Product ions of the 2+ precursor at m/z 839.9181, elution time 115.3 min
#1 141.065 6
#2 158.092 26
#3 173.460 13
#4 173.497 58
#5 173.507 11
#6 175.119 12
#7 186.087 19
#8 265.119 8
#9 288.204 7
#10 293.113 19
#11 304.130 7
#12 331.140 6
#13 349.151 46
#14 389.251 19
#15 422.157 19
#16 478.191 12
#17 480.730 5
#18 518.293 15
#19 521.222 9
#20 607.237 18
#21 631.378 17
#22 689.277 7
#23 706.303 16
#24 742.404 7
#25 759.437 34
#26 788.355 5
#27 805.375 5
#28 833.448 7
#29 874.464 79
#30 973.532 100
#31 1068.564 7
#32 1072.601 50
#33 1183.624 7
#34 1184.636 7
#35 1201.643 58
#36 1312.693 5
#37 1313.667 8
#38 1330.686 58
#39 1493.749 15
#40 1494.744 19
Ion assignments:
158.09 a2
175.12 y1
186.09 b2
265.12 int YE-CO
288.20 y2
293.11 int YE
331.14 b3-H2O
349.15 b3
389.25 y3
422.16 int YEE
478.19 b4
518.29 y4
521.22 int YEEV
607.24 b5
631.38 y5
689.28 b6-NH3
706.30 b6
742.40 y6-NH3
759.44 y6
805.38 b7
874.46 y7
973.53 y8
1072.60 y9
1183.62 y10-H2O
1184.64 y10-H2O M+1
1201.64 y10
1313.67 y11-NH3
1330.69 y11
1493.75 y12
1494.74 y12 M+1
Peptide candidates: {"NAYEEVVDQLETLR": "confident, 99%"}
Modifications: none | Formula: C72H115N19O27 | Calculated mass: 1677.8210 Da | Error: +0.4 ppm | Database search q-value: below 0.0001 | Neutral mass: 1677.822 Da | Stretches of unproven order: N1-A2

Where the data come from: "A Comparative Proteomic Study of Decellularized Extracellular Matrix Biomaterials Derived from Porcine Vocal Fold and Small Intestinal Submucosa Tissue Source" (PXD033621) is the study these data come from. Organism of origin: Sus scrofa. Recorded for this sample: material: vocal fold; treatment: decellularized. The digest was prepared with trypsin. Spectrometer: Orbitrap Fusion.